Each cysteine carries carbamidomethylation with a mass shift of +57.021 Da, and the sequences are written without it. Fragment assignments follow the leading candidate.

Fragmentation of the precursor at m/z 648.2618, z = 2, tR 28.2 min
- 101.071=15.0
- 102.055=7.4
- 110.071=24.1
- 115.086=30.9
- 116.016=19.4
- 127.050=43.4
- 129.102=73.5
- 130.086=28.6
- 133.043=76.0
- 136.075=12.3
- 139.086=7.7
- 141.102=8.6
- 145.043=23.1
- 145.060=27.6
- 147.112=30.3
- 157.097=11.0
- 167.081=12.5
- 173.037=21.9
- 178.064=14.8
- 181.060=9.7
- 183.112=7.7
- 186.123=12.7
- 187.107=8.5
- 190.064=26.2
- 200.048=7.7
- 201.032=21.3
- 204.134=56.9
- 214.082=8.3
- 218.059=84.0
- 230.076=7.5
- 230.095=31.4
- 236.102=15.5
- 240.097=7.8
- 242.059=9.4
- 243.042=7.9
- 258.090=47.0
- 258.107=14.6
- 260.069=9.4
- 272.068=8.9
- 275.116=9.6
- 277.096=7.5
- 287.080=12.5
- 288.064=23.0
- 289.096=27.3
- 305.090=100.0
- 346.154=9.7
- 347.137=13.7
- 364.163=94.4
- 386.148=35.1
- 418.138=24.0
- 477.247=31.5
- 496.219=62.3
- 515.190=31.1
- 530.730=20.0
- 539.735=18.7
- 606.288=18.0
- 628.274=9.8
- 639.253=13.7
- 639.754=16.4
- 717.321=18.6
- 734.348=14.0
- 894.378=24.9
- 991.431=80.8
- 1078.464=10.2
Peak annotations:
m/z 147.112: y1 +K
m/z 204.134: y2 +G
m/z 364.163: y3 +C
m/z 477.247: y4 +I
m/z 606.288: y5 +E
m/z 734.348: y6 +Q
m/z 894.378: y7 +C
m/z 991.431: y8 +P
m/z 496.219: y8++
m/z 1078.464: y9 +S
m/z 539.735: y9++
m/z 218.059: b2 +CG
m/z 305.090: b3 +S
m/z 129.102: y1-H2O
m/z 130.086: y1-NH3
m/z 186.123: y2-H2O
m/z 187.107: y2-NH3
m/z 346.154: y3-H2O
m/z 347.137: y3-NH3
m/z 717.321: y6-NH3
m/z 530.730: y9-H2O++
m/z 200.048: b2-H2O
m/z 287.080: b3-H2O
m/z 133.043: a1
m/z 190.064: a2
m/z 277.096: a3
m/z 639.253: prec-H2O++
m/z 639.754: prec-NH3++
m/z 127.050: internal GS-H2O
m/z 145.060: internal GS
m/z 230.095: internal PC-CO
m/z 240.097: internal QE-H2O
m/z 258.090: internal PC
m/z 258.107: internal QE
m/z 289.096: internal CQ
m/z 386.148: internal PCQ
m/z 418.138: internal CQE
m/z 515.190: internal PCQE
m/z 628.274: internal PCQEI
m/z 101.071: Imm-Q
m/z 102.055: Imm-E
Call: CGSPCQEICGK (very high, 99%)
Matched intensity: 80%
Backbone bonds with an ion: 9 of 10
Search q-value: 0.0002
Residues whose order the peaks leave open: C1-G2

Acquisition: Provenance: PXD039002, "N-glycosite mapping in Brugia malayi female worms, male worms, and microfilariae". organism=Brugia malayi. The sample: material: microfilariae; time: microfilariae; treatment: PNGase F deglycosylation in 18O water; extract: total tryptic peptides (no enrichment). The proteins underwent trypsin digestion. Instrument = Q Exactive; fragmentation = HCD.